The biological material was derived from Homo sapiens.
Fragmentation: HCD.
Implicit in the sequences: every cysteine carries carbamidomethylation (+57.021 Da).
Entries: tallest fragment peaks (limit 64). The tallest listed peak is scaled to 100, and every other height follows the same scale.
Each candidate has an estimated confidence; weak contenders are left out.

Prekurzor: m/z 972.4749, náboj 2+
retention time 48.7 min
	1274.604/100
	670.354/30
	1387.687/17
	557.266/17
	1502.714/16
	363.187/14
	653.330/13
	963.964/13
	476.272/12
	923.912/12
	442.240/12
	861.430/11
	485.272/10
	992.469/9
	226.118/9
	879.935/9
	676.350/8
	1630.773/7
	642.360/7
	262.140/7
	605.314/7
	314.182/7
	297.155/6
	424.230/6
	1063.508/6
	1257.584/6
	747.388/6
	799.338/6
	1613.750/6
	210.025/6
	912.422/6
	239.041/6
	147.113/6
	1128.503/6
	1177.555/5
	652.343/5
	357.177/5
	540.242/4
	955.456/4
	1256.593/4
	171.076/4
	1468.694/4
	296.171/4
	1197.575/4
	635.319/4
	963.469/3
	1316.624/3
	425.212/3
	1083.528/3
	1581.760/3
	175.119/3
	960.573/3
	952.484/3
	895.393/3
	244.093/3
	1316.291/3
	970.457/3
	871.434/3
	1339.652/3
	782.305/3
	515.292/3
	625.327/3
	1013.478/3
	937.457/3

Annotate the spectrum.
147.113 is y1 +K, 262.140 is y2 +D, 363.187 is y3 +T, 476.272 is y4 +I, 605.314 is y5 +E, 676.350 is y6 +A, 747.388 is y7 +A, 861.430 is y8 +N, 992.469 is y9 +M, 1063.508 is y10 +A, 1177.555 is y11 +N, 1274.604 is y12 +P, 1387.687 is y13 +L, 1502.714 is y14 +D, 1630.773 is y15 +Q, 879.935 is y16(2+) +K, 314.182 is b3 +ANK, 442.240 is b4 +Q, 557.266 is b5 +D, 670.354 is b6 +L, 952.484 is b9 +PNA, 1083.528 is b10 +M, 1197.575 is b11 +N, 1339.652 is b13 +AA, 1468.694 is b14 +E, 1581.760 is b15 +I, 1256.593 is y12-18, 1257.584 is y12-17, 1613.750 is y15-17, 296.171 is b3-18, 297.155 is b3-17, 424.230 is b4-18, 425.212 is b4-17, 540.242 is b5-17, 652.343 is b6-18, 653.330 is b6-17, 642.360 is a6, 963.469 is parent-18(2+), 963.964 is parent-17(2+), 244.093 is internal QD, 357.177 is internal QDL, 485.272 is internal KQDL

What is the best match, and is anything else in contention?
ANKQDLPNAMNAAEITDK, probability 0.99

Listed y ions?
y1, y2, y3, y4, y5, y6, y7, y8, y9, y10, y11, y12, y13, y14, y15 and y16.

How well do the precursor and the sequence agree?
The calculated value is m/z 972.4782, and the resulting error is -3.4 ppm.